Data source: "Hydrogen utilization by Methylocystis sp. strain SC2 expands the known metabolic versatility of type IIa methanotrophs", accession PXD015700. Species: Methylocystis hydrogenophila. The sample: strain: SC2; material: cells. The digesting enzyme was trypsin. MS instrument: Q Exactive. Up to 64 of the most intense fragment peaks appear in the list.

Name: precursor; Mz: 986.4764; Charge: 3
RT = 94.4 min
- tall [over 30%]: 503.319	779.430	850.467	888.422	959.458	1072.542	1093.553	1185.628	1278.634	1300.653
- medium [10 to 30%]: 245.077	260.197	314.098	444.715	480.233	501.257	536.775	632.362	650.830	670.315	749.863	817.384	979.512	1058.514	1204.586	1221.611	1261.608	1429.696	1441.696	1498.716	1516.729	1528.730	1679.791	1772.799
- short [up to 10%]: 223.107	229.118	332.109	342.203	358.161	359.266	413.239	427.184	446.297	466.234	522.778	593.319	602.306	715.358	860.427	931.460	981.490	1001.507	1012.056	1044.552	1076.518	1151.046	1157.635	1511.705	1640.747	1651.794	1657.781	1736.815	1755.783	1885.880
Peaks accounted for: 260.20 [y2]; 359.27 [y3]; 446.30 [y4]; 503.32 [y5]; 632.36 [y6]; 779.43 [y7]; 850.47 [y8]; 979.51 [y9]; 1093.55 [y10]; 1221.61 [y11]; 1278.63 [y12]; 1441.70 [y13]; 1528.73 [y14]; 1657.78 [y15]; 1772.80 [y16]; 1885.88 [y17]; 670.32 [b6]; 817.38 [b7]; 888.42 [b8]; 444.72 [b8++]; 959.46 [b9]; 480.23 [b9++]; 1072.54 [b10]; 536.78 [b10++]; 1185.63 [b11]; 593.32 [b11++]; 1300.65 [b12]; 650.83 [b12++]; 1429.70 [b13]; 715.36 [b13++]; 1516.73 [b14]; 1679.79 [b15]; 1736.82 [b16]; 1076.52 [y10-NH3]; 1204.59 [y11-NH3]; 602.31 [y11-H2O++]; 1261.61 [y12-NH3]; 1511.71 [y14-NH3]; 1640.75 [y15-NH3]; 1755.78 [y16-NH3]; 1498.72 [b14-H2O]; 749.86 [b14-H2O++]; 860.43 [a8]; 931.46 [a9]; 1044.55 [a10]; 1157.64 [a11]; 1651.79 [a15]; 229.12 [internal-LD]; 245.08 [internal-ED]; 314.10 [internal-DES-H2O]; 332.11 [internal-DES]; 342.20 [internal-LLD]; 358.16 [internal-LDE]; 413.24 [internal-ALLD]
Proposed peptide: APTREDFAALLDESYGQNEAFEGSVIK (confidence 0.99)
Elemental formula: C130H197N33O46
Theoretical neutral mass: 2956.4090 Da
Explained intensity: 94%
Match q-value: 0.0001
Observed mass: 2956.407 Da
Order taken from the database: A1-D6, I26-K27